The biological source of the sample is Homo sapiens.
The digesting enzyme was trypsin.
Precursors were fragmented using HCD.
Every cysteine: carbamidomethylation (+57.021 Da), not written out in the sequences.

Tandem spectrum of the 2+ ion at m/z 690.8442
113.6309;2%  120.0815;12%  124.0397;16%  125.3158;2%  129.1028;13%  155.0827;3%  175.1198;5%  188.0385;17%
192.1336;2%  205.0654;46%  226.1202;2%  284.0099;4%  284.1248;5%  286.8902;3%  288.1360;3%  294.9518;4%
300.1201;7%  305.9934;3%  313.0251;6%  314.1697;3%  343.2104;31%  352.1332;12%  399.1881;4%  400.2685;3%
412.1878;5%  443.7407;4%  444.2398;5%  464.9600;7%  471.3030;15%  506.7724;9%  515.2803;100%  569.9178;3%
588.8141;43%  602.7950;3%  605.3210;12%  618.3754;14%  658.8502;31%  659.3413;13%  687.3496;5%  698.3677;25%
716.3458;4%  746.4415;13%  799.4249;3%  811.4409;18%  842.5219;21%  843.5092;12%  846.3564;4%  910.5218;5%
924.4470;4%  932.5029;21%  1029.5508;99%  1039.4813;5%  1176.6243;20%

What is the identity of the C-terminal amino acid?
R = arginine.

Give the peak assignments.
| m/z | ion |
|---|---|
| 175.12 | y1 +R |
| 343.21 | y3 +PA |
| 471.30 | y4 +K |
| 618.38 | y5 +F |
| 746.44 | y6 +Q |
| 932.50 | y8 +GE |
| 1029.55 | y9 +P |
| 515.28 | y9++ |
| 1176.62 | y10 +F |
| 588.81 | y10++ |
| 205.07 | b2 +GM(ox) |
| 352.13 | b3 +F |
| 506.77 | y9-NH3++ |
| 288.14 | b3-CH4SO |
| 155.08 | int. PG |
| 284.12 | int. PGE |
| 412.19 | int. PGEQ |
| 687.35 | int. PGEQFK |
| 120.08 | imm. F |

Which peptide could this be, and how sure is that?
GM(ox)FPGEQFKPAR, probability 0.99

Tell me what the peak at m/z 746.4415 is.
m/z 746.4415, ion y6, the last 6 residues (QFKPAR), charge 1+.

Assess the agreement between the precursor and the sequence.
Theory gives m/z 690.8401; the error is then +6.0 ppm.

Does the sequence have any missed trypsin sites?
No.

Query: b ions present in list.
b2 and b3.